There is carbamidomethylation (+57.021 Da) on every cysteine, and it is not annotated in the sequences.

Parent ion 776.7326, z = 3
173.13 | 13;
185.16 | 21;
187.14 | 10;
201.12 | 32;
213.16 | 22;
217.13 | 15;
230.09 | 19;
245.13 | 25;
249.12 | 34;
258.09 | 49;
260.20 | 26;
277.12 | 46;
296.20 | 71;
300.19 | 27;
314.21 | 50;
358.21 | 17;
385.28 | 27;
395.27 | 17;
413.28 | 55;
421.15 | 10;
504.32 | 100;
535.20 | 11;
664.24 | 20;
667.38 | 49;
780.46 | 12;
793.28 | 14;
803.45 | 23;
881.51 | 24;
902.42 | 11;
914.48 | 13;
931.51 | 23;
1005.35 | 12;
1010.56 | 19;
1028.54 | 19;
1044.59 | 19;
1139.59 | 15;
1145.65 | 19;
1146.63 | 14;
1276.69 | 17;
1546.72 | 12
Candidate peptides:
1) LSIVIPCYNEEETIYPFLK, high, 99%
Molecular formula: C109H166N22O32S
Monoisotopic mass: 2327.1759 Da
Precursor mass error: +0.0 ppm
Bond coverage: 10 of 18
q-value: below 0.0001
Precursor neutral mass: 2327.176 Da
Peak annotations:
173.13  a2
185.16  int(IV-CO)
201.12  b2
213.16  int(IV)
217.13  int(PF-CO)
230.09  int(PC-CO)
245.13  int(PF)
258.09  int(PC)
260.20  y2
296.20  b3-H2O
300.19  int(SIV)
314.21  b3
358.21  int(PFL)
385.28  a4
395.27  b4-H2O
413.28  b4
421.15  int(PCY)
504.32  y4
535.20  int(PCYN)
664.24  int(PCYNE)
667.38  y5
780.46  y6
793.28  int(PCYNEE)
881.51  y7
1010.56  y8
1139.59  y9

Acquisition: Sample from Streptococcus mutans serotype C. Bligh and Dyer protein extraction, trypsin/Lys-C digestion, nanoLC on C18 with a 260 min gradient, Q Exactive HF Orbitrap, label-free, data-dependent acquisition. The sample: material: cytoplasmic membrane; medium: Terleckyj defined medium; genotype: sfp deletion. Digestion: trypsin. Which instrument? Q Exactive HF.